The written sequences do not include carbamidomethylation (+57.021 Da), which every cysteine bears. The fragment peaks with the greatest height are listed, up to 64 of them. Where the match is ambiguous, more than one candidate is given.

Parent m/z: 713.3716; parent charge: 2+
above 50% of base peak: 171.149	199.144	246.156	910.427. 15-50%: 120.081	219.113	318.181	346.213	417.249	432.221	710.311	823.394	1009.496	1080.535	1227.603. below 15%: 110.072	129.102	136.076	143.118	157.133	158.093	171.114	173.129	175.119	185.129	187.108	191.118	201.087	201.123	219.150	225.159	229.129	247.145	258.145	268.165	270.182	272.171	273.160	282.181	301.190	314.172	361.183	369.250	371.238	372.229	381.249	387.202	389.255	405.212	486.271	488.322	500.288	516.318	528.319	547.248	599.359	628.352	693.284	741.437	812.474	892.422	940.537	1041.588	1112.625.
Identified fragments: y(1) at 175.119; y(2) at 246.156; y(3) at 361.183; y(4) at 432.221; y(5) at 547.248; y(6) at 710.311; y(7) at 823.394; y(8) at 910.427; y(9) at 1009.496; y(10) at 1080.535; y(11) at 1227.603; b(2) at 199.144; b(3) at 346.213; b(4) at 417.249; b(5) at 516.318; y(1)-17 at 158.093; y(2)-17 at 229.129; y(6)-17 at 693.284; y(8)-18 at 892.422; a(2) at 171.149; a(4) at 389.255; a(5) at 488.322; internal AV-28 at 143.118; internal AV at 171.114; internal SI-28 at 173.129; internal VS at 187.108; internal FA-28 at 191.118; internal SI at 201.123; internal FA at 219.113; internal VF-28 at 219.150; internal VF at 247.145; internal AVS at 258.145; internal VFA at 318.181; internal FAVS at 405.212; F immonium at 120.081; Y immonium at 136.076
Interpretation: VVFAVSIYDADAR (near certain, 99%)
Modified residues: none
Molecular formula: C65H100N16O20
Calculated monoisotopic mass: 1424.7300 Da
Backbone bonds with an ion: 11 of 12
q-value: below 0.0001
Precursor neutral mass: 1424.729 Da
Order taken from the database: none

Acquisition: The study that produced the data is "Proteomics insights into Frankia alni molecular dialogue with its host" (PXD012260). The sample derives from Frankia alni ACN14a. Sample conditions: strain: ACN14a. Digestion: trypsin. Tandem mass spectra were obtained on Q Exactive.